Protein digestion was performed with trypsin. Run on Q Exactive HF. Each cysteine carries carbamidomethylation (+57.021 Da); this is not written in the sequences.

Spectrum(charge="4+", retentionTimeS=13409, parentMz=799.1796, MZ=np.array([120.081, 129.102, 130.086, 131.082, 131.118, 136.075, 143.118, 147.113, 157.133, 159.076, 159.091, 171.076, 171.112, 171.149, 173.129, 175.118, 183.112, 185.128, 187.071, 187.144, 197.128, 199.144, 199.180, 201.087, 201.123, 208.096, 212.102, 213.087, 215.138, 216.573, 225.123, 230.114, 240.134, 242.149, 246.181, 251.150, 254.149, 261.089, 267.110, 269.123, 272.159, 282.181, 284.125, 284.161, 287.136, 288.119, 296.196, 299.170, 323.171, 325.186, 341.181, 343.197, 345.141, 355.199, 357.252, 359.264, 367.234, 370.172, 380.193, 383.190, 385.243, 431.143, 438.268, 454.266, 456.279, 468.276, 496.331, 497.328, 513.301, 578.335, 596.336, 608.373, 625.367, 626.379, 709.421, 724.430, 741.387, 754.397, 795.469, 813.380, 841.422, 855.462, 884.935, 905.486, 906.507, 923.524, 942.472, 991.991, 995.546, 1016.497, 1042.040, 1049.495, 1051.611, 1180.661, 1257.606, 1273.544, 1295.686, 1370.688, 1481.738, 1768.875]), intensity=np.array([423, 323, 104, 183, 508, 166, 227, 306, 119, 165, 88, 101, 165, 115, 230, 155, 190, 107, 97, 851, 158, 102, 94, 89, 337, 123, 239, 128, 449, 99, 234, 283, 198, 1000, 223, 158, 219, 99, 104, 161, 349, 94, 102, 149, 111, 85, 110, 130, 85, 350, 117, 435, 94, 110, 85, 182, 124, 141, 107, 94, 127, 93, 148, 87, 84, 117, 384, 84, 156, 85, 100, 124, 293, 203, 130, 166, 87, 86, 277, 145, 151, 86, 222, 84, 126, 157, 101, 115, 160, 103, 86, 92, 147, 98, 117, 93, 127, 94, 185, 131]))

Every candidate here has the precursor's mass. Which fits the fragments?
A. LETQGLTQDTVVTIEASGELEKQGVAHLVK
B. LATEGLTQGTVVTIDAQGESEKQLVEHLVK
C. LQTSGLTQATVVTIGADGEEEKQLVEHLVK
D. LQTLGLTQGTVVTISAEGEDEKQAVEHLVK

Candidate D: LQTLGLTQGTVVTISAEGEDEKQAVEHLVK. Ion matches (b and y): 4 for A, 9 for B, 8 for C and 22 for D.

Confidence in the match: confident
Fragment annotation: 129.10 y1-H2O, 130.09 y1-NH3, 147.11 y1, 225.12 b2-NH3, 242.15 b2, 246.18 y2, 254.15 int(TLG-H2O), 269.12 int(TQG-H2O), 272.16 int(TLG), 287.14 int(TQG), 288.12 int(SAE), 299.17 int(QAV), 325.19 b3-H2O, 343.20 b3, 345.14 int(SAEG), 359.26 y3, 380.19 int(EHL), 385.24 int(TLGL), 431.14 int(EGED), 438.27 b4-H2O, 456.28 b4, 496.33 y4, 513.30 b5, 608.37 b6-H2O, 625.37 y5, 626.38 b6, 709.42 b7-H2O, 724.43 y6, 741.39 y13 2+, 795.47 y7, 841.42 y15 2+, 884.94 y16 2+, 906.51 y8-NH3, 923.52 y8, 991.99 y18 2+, 995.55 b10-H2O, 1051.61 y9, 1180.66 y10, 1295.69 y11, 1481.74 y13, 1768.88 y16